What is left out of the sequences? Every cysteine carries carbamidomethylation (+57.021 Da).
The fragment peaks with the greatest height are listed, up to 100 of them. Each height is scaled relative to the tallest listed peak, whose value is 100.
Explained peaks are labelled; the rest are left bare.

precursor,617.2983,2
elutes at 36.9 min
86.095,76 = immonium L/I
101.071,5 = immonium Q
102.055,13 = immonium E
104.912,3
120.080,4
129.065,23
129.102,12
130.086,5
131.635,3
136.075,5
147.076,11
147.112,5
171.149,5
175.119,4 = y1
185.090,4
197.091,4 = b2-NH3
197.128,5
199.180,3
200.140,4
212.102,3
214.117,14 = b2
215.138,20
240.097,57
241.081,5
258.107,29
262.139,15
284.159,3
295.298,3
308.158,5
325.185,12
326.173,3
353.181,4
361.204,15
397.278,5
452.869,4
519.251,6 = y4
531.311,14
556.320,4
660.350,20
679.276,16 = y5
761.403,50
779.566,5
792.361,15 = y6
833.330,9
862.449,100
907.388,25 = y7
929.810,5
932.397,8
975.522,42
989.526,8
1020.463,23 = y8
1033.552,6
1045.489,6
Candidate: VNLDLCESQR
Probability correct: 0.99
Modifications: only the fixed ones
Molecular formula: C49H84N16O19S
Theoretical neutral mass: 1232.5819 Da
Cleavages seen: 6 of 9
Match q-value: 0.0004
Taxon: Paramecium tetraurelia
Neutral mass: 1232.582 Da
Residues the ladder does not order: V1-N2, E7-Q9
Probable co-eluting peptide: EQITTEGLVDK/2 at m/z 616.82, with y1 147.112, b2 258.107, y2 262.139, y3 361.204, y5 531.311, y6 660.350, y7 761.403, y8 862.449, y9 975.522

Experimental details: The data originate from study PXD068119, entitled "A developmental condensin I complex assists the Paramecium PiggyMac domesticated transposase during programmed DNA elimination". The material is from Paramecium tetraurelia. The digesting enzyme was trypsin. Acquisition instrument: timsTOF Pro 2.